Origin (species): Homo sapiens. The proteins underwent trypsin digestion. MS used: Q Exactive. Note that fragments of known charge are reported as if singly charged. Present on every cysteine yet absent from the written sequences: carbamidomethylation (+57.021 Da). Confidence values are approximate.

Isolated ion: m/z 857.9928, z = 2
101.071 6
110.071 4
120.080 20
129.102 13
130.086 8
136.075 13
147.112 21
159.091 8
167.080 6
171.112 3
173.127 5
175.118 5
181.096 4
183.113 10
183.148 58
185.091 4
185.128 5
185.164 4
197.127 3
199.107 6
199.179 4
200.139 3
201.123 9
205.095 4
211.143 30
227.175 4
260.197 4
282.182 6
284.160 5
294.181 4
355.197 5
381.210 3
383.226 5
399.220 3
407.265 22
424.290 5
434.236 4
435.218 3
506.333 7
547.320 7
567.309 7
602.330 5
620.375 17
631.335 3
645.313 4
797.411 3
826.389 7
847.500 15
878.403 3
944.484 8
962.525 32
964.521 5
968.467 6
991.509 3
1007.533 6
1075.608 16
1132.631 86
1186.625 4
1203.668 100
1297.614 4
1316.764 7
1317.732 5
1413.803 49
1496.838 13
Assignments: Imm-F (120.080), y1-H2O (129.102), y1-NH3 (130.086), y1 (147.112), GL internal (171.112), a2 (173.127), TP-H2O internal (181.096), b2-H2O (183.113), PI-CO internal (183.148), IA internal (185.128), TP internal (199.107), b2 (201.123), PI internal (211.143), y2 (260.197), PIA internal (282.182), b3-H2O (284.160), b4-H2O (381.210), TPIA internal (383.226), b4 (399.220), y3 (407.265), y4 (506.333), PIAGLD internal (567.309), y11++ (602.330), y5 (620.375), y7 (847.500), y8 (962.525), y9 (1075.608), y10 (1132.631), y11 (1203.668), y12 (1316.764), y13 (1413.803), y14-H2O (1496.838)
Peptide candidates:
1. LSTPIAGLDNINVFLK: 0.99
PTMs: none | Calculated mass: 1713.9665 Da | Backbone bonds with an ion: 13 of 15 | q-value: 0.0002 | Source protein: LIM domain only protein 7 (LMO7, Q8WWI1) | Precursor neutral mass: 1713.971 Da